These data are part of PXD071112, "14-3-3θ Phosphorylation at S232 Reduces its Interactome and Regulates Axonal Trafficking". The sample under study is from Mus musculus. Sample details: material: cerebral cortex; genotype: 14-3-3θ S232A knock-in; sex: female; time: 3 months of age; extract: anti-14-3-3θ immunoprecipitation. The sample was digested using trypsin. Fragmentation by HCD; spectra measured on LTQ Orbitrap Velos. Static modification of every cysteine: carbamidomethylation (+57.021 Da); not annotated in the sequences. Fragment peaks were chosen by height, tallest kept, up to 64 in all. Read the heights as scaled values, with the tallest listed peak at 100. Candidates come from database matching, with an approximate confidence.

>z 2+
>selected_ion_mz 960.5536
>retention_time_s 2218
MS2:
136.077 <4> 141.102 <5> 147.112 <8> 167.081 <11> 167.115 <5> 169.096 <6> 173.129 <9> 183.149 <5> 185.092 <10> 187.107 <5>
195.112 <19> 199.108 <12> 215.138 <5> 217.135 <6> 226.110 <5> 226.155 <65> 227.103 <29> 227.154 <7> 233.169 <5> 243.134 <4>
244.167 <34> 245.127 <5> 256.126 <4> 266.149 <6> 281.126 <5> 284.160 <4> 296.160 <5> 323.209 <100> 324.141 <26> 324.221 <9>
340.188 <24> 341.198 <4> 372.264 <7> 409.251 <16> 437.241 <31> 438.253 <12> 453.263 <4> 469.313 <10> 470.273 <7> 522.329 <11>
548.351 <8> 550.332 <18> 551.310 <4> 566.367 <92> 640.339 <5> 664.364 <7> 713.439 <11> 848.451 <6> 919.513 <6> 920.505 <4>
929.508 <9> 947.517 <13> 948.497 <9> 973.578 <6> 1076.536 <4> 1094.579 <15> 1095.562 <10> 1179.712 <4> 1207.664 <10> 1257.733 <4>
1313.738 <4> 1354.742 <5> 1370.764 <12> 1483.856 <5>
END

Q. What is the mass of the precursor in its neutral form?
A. 1919.093 Da, which is the difference m/z − 1.00728 multiplied by 2.

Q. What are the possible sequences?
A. PPELLGGPSVFIFPPKPK
Match confidence: 0.99

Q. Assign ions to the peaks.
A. 147.112: y1, 244.167: y2, 372.264: y3, 469.313: y4, 566.367: y5, 713.439: y6, 973.578: y8, 1313.738: y12, 1370.764: y13, 1483.856: y14, 195.112: b2, 437.241: b4, 550.332: b5, 664.364: b7, 848.451: b9, 947.517: b10, 1094.579: b11, 1207.664: b12, 1354.742: b13, 226.155: y2-H2O, 929.508: b10-H2O, 296.160: a3, 522.329: a5, 266.149: PSV-H2O internal, 284.160: PSV internal, 323.209: PPK internal, 340.188: PEL internal, 470.273: FPPK internal

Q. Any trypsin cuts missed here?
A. No missed sites.